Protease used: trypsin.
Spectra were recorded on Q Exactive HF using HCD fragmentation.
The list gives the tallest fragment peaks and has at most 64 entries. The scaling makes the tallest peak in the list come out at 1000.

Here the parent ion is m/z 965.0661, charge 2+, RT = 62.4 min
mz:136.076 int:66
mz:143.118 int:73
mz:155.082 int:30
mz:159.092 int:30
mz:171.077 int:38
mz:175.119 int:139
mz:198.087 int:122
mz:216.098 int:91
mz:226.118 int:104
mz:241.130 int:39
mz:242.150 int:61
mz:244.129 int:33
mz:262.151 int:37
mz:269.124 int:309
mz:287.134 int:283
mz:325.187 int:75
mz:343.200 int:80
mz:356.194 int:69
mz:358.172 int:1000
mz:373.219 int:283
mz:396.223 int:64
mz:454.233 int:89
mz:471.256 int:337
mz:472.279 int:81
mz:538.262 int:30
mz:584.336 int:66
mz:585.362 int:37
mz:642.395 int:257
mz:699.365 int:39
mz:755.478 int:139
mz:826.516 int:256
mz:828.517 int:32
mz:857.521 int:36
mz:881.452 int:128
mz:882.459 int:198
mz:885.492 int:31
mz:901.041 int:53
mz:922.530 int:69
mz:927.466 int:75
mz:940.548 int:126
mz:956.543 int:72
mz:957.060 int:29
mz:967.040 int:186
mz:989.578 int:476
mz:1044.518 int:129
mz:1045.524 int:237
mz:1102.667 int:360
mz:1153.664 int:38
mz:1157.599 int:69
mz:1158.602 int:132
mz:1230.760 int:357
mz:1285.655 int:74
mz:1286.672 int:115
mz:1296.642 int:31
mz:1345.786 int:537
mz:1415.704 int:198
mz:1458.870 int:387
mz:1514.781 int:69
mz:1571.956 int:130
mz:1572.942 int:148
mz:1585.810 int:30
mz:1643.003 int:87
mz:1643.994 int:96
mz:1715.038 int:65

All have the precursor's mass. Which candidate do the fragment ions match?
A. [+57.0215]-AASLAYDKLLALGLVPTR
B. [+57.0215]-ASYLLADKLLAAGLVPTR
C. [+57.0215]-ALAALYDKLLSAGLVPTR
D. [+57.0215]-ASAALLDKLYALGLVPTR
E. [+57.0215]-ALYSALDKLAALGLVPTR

D, that is, [+57.0215]-ASAALLDKLYALGLVPTR. Matched fragment ions of the b and y series: 12 for A, 8 for B, 7 for C, 21 for D and 9 for E.

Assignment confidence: good, 90%
Peak annotations: 136.076 Imm-Y, 175.119 y1+, 198.087 b2-H2O+, 216.098 b2+, 242.150 internal ALG, 244.129 internal DK, 269.124 b3-H2O+, 287.134 b3+, 343.200 internal SAAL, 356.194 y3-NH3+, 358.172 b4+, 373.219 y3+, 471.256 b5+, 584.336 b6+, 642.395 y6+, 699.365 b7+, 755.478 y7+, 826.516 y8+, 857.521 y16++, 901.041 y17++, 922.530 b9-H2O+, 940.548 b9+, 956.543 prec-NH3++, 989.578 y9+, 1102.667 y10+, 1230.760 y11+, 1345.786 y12+, 1458.870 y13+, 1571.956 y14+, 1643.003 y15+, 1643.994 y15+ iso1